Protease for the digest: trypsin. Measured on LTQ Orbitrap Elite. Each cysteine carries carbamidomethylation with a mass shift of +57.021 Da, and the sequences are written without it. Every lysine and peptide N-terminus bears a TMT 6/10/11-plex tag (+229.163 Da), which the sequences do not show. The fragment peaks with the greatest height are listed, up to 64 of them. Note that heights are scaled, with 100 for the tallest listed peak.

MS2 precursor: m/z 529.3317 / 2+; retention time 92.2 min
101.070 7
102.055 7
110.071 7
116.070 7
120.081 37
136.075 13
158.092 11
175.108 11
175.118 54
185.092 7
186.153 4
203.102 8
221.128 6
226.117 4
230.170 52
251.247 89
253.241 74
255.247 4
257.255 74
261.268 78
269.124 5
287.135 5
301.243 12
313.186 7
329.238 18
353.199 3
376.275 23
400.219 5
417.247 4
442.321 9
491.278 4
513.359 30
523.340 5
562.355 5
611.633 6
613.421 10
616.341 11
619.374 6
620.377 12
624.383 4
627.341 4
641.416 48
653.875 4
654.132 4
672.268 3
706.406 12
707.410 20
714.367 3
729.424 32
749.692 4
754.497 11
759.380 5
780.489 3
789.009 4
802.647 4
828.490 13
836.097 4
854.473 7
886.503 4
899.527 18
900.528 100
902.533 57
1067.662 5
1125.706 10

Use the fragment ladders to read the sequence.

The precursor, m/z 529.3317 with charge state 2+, has neutral mass 1056.649 Da.

y ions in order from the C-terminus, measured from water plus a proton (19.018):
y1 175.118: +156.100 = R
y3 417.247: +242.129 = a gap that may be E + L/I (this step gives no order)
y5 616.341: +199.094 = a gap that may be A + Q (this step gives no order)
y6 729.424: +113.083 = L/I
Gap from the last y ion to MH+: 328.23 = V with the terminal +229.16

The b series goes from the N-terminus, and its starting value is a proton (1.007):
b1 329.238: +328.231 = V with the terminal +229.16
b2 442.321: +113.083 = L/I
b3 513.359: +71.038 = A
b4 641.416: +128.057 = Q
b5 754.497: +113.081 = L/I
Delta mass, final b ion to full peptide (MH+ minus water): 285.15 = a gap that may be E + R, or V + W (this step gives no order)

The complement of y 175.118 lies 129.05 from b 754.497: E

The matching peptide is VIAQLER; 1056.649 Da is its calculated mass. The mass differences alone cannot distinguish L from I.

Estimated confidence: firm
Assigned peaks: 175.118 -> y1 +R; 417.247 -> y3 +LE; 616.341 -> y5 +AQ; 729.424 -> y6 +I; 329.238 -> b1 +V; 442.321 -> b2 +I; 513.359 -> b3 +A; 641.416 -> b4 +Q; 754.497 -> b5 +L; 158.092 -> y1-17; 287.135 -> y2-17; 400.219 -> y3-17; 624.383 -> b4-17; 301.243 -> a1; 613.421 -> a4; 313.186 -> int(IAQ); 101.070 -> immonium Q; 102.055 -> immonium E; 230.170 -> tag ion